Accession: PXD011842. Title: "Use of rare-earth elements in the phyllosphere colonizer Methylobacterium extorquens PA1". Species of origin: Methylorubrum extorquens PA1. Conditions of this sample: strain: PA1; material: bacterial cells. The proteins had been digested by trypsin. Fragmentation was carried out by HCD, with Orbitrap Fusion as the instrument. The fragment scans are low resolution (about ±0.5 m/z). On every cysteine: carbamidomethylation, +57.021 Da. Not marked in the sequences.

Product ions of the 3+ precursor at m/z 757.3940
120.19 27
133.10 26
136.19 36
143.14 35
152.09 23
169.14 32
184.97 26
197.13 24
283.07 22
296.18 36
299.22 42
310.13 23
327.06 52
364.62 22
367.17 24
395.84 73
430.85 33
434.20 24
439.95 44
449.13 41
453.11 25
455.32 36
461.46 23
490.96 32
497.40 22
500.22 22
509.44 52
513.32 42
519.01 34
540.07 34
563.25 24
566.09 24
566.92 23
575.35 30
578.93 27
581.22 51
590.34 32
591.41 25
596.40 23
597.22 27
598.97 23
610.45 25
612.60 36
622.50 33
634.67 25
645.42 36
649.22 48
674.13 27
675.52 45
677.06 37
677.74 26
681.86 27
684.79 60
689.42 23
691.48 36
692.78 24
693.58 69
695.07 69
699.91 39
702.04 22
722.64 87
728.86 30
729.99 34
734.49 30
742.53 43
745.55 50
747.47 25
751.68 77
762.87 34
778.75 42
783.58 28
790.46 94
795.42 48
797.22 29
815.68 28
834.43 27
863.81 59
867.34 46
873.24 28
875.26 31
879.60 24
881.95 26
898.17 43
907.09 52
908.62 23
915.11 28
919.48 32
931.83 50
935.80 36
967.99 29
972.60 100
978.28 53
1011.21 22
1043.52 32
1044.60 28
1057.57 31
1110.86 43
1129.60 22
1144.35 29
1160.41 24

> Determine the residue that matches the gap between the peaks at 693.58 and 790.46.
Here the gap is 96.88, a match for proline (P) with its residue mass of 97.05.

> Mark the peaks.
y5 at 622.50 | y6 at 693.58 | y7 at 790.46 | y13^2+ at 734.49 | y15^2+ at 863.81 | y16^2+ at 907.09 | y17^2+ at 972.60 | y19^2+ at 1057.57 | b12^2+ at 691.48 | a3 at 299.22 | prec-H2O^3+ at 751.68

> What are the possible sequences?
1. (+43.01)-LGLMSEEVRLPLVPATEGCR | 85%

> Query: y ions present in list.
y5, y6, y7, y13, y15, y16, y17 and y19.

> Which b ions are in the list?
b12.